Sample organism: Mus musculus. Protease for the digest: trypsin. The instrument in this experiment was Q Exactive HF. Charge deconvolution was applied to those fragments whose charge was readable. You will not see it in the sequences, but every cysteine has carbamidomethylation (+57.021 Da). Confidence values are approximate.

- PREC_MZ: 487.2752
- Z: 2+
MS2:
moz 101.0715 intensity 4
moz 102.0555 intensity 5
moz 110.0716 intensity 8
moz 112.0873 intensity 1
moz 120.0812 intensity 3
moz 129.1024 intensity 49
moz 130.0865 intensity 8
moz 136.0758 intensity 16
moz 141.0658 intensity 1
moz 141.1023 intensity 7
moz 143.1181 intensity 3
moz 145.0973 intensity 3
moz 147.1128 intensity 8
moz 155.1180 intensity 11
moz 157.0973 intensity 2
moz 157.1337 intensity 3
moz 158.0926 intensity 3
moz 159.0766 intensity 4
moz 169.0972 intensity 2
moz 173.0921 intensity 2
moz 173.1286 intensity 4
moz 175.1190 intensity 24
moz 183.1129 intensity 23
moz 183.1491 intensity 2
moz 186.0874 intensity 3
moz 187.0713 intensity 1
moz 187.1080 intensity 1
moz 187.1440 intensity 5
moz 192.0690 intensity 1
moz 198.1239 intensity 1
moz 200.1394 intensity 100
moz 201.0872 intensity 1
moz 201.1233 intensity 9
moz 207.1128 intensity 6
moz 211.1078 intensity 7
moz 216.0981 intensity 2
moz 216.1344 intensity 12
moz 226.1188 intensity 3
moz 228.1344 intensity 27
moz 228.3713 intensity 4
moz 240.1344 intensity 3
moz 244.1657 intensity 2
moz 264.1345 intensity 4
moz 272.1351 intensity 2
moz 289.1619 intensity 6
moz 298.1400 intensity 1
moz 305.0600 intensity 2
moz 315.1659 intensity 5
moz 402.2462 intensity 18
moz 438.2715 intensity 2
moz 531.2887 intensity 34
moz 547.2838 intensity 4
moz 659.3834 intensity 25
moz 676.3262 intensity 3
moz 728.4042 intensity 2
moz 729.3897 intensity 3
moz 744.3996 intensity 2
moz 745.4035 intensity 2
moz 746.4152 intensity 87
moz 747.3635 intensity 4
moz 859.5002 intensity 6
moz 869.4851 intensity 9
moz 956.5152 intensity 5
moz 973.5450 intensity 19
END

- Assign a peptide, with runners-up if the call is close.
  NLSKEINR, probability 0.99

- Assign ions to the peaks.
  102.0555: imm E
112.0873: imm R-NH3
158.0926: y1-NH3
173.1286: internal-LS-CO
175.1190: y1
183.1129: internal-LS-H2O
198.1239: internal-SK-H2O
200.1394: a2
201.1233: internal-LS
211.1078: b2-NH3
216.1344: internal-SK
228.1344: b2
272.1351: y2-NH3
289.1619: y2
298.1400: b3-NH3
315.1659: b3
402.2462: y3
531.2887: y4
659.3834: y5
728.4042: y6-H2O
729.3897: y6-NH3
746.4152: y6
859.5002: y7
973.5450: p